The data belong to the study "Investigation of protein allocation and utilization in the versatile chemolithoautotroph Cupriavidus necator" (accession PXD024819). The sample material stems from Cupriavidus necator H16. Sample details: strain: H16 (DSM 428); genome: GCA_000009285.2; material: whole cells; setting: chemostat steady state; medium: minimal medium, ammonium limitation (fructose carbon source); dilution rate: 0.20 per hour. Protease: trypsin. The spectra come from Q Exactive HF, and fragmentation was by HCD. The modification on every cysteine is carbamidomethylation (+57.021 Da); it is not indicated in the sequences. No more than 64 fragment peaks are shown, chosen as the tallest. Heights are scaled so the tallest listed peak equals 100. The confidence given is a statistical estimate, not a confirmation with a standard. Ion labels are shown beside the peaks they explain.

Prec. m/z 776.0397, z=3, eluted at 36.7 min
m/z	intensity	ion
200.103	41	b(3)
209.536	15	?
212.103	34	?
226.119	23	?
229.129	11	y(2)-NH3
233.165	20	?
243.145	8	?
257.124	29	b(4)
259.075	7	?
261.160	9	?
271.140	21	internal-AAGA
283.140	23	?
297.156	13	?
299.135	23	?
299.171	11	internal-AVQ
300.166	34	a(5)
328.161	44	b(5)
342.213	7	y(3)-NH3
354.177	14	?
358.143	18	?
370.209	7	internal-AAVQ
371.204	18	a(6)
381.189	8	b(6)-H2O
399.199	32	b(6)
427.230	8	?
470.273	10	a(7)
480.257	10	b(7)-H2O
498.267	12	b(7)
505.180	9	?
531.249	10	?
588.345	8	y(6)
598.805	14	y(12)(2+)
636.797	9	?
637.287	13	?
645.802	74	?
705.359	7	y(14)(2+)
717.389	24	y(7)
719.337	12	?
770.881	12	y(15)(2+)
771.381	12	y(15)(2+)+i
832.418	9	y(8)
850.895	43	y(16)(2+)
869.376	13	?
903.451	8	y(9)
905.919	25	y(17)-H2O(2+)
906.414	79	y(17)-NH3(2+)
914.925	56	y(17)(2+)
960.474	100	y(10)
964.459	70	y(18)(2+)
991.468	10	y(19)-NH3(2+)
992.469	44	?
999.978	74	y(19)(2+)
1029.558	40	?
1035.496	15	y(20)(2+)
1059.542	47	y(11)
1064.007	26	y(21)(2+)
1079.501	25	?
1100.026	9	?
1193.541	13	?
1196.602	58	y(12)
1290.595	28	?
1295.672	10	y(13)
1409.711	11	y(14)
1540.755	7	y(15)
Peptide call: GAAGAAVQCMNVHVGADEATGLRA (99%)
Modifications: only the fixed ones; Calculated mass: 2325.0954 Da; Precursor error: +0.8 ppm; Matched intensity: 66%; Observed mass: 2325.097 Da